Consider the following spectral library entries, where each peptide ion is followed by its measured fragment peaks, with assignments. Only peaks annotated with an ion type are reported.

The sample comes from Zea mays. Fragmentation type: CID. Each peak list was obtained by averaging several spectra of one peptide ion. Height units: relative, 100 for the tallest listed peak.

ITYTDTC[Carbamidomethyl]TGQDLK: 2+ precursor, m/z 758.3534
260.190 16 y2
360.185 59 b3-18
375.216 14 y3
560.297 50 y5
569.743 23 y10^2
576.253 17 b5-18
594.267 15 b5
642.271 48 y11-18^2
651.279 84 y11^2
661.342 61 y6
692.793 24 y12-18^2
701.801 50 y12^2
749.336 57 precursor-18^2
821.371 59 y7
922.416 85 y8
1037.442 95 y9
1138.493 100 y10
1301.554 69 y11
1402.605 25 y12
Chance of being right: 0.99